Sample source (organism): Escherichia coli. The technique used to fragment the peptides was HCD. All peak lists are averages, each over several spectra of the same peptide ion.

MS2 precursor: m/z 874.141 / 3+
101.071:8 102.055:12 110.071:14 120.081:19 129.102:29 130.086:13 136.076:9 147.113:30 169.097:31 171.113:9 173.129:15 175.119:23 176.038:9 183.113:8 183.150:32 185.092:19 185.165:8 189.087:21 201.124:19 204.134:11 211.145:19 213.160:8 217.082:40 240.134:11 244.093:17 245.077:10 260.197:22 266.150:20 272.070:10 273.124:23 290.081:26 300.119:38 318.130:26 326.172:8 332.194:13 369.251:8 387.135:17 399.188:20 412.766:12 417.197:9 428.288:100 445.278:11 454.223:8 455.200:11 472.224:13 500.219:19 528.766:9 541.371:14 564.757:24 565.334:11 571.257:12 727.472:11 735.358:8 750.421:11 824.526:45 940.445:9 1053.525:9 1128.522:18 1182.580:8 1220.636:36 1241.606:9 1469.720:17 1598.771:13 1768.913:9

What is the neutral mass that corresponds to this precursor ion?
2619.401 Da = 3 × (m/z − 1.00728).

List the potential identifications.
* SETVLFSVQDLIDEVVPSVLPAIK, carrying a sodium ion in place of a proton (+21.982 Da) at an undetermined site: 0.99

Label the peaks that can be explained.
101.071 -> immonium Q; 102.055 -> immonium E; 120.081 -> immonium F; 129.102 -> y1-18; 130.086 -> y1-17; 147.113 -> y1; 169.097 -> internal PA; 173.129 -> internal TV-28; 183.113 -> internal TV-18; 183.150 -> internal LP-28; 185.092 -> internal PS; 185.165 -> internal VL-28; 189.087 -> a2; 201.124 -> internal TV; 211.145 -> internal LP; 213.160 -> internal VL; 217.082 -> b2; 245.077 -> internal DE; 260.197 -> y2; 300.119 -> b3-18; 318.130 -> b3; 399.188 -> b4-18; 412.766 -> y8(2+); 417.197 -> b4; 428.288 -> y4; 541.371 -> y5; 565.334 -> internal PSVLPA; 727.472 -> y7; 824.526 -> y8; 1128.522 -> b10; 1241.606 -> b11; 1469.720 -> b13; 1598.771 -> b14

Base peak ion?
Identity of m/z 428.288: y4 - the last 4 residues (PAIK), charge 1+.

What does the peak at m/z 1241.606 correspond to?
m/z 1241.606, ion b11, the first 11 residues (SETVLFSVQDL), charge 1+.

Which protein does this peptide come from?
Phosphotransferase RcsD (rcsD, P39838), residues 522 to 545.